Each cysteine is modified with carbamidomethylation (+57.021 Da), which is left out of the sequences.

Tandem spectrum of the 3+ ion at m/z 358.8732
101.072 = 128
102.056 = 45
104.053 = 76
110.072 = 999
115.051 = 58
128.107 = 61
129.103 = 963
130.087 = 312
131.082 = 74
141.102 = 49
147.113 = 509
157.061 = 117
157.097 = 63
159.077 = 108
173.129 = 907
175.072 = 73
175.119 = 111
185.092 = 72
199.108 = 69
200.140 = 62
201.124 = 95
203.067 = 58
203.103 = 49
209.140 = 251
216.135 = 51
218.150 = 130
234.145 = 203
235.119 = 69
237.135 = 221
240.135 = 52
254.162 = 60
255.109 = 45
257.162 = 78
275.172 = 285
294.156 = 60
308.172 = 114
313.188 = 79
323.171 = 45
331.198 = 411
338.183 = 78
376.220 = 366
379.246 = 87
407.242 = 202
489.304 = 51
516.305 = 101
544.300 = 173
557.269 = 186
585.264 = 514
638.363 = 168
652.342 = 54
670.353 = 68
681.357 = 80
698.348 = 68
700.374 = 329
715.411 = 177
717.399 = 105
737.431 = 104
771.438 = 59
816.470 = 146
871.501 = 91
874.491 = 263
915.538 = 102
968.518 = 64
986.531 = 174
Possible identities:
* TVHVGIHPSK, confident, 99%
Mods: none
Elemental formula: C48H79N15O13
Share of listed intensity explained: 51%
Termini: one end was not made by the enzyme
Identified fragments: 147.113 (y1); 234.145 (y2); 331.198 (y3); 638.363 (y6); 737.431 (y7); 874.491 (y8); 201.124 (b2); 338.183 (b3); 129.103 (y1-H2O); 130.087 (y1-NH3); 216.135 (y2-H2O); 313.188 (y3-H2O); 157.097 (y3-H2O++); 173.129 (a2); 294.156 (internal HVG); 308.172 (internal GIH); 407.242 (internal HVGI); 110.072 (imm(H))

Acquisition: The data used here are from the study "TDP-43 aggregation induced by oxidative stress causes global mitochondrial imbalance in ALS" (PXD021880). Sample from Mus musculus. Proteolysis: trypsin. Spectrometer: Q Exactive HF. Where isotope peaks gave a fragment's charge, it was converted to its singly charged m/z.